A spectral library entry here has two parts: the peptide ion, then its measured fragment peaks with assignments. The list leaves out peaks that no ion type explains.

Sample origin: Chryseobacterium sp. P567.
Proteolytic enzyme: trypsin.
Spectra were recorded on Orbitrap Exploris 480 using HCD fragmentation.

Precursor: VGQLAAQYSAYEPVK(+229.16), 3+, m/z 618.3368
[136.08]=797 Y immonium
[157.10]=25 b2
[169.13]=133 PV-CO internal
[185.13]=19 LA internal
[186.09]=44 GQ internal
[197.13]=49 PV internal
[200.10]=44 AQ internal
[207.11]=54 AY-CO internal
[230.17]=163 cleaved tag
[235.11]=29 AY internal
[265.12]=40 YE-CO internal
[271.14]=36 AAQ internal
[285.16]=132 b3
[286.70]=277 y3++
[293.11]=74 YE internal
[299.17]=35 GQL internal
[304.13]=33 YSA-H2O internal
[322.14]=23 YSA internal
[370.21]=42 GQLA internal
[376.28]=747 y1
[398.24]=34 b4
[469.28]=48 b5
[475.34]=264 y2
[523.29]=22 b6-NH3
[540.31]=46 b6
[572.40]=999 y3
[651.34]=18 b7-NH3
[668.37]=60 b7
[683.43]=95 y4-H2O
[701.44]=104 y4
[831.44]=30 b8
[864.50]=48 y5
[900.45]=26 b9-H2O
[935.54]=19 y6
[971.49]=33 b10-H2O
[989.50]=20 b10
[1022.57]=19 y7
Estimated confidence: high, 99%